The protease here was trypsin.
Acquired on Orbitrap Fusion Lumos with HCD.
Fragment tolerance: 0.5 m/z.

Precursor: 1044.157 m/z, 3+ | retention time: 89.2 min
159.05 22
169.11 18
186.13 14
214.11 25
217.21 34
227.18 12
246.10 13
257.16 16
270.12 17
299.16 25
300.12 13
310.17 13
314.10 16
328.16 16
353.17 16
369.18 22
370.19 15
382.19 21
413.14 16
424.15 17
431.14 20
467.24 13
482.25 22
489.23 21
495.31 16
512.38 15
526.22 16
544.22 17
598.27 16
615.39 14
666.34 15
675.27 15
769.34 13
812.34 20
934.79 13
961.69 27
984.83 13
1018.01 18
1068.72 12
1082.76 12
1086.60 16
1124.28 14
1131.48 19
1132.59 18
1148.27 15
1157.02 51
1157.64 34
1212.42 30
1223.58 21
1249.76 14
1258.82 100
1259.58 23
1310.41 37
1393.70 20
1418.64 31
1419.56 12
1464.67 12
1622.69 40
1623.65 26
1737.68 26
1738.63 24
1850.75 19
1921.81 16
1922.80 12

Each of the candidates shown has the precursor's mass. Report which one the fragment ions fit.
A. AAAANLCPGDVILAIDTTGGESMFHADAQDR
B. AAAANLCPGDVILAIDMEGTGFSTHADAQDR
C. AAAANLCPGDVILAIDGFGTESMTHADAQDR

Candidate C.

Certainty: very strong, 99%
Marked peaks:
y(24)²⁺ 1258.82
y(15) 1622.69
y(25)²⁺ 1310.41
y(13) 1418.64
y(18)²⁺ 961.69
y(16) 1737.68
y(15) 13C 1623.65
b(3) 214.11
y(16) 13C 1738.63
y(4) 489.23
b(5)-NH3 382.19
b(15) 1393.70
y(7) 812.34
y(17) 1850.75
y(10) 1131.48
y(19)²⁺ 1018.01
y(18) 1921.81
b(7)-NH3 598.27
b(6)-NH3 495.31
b(6) 512.38
y(6) 675.27
y(21)²⁺ 1124.28
y(24)-H2O²⁺ 1249.76
a(3) 186.13
b(7) 615.39
b(9) 769.34
y(13) 13C 1419.56
y(18) 13C 1922.80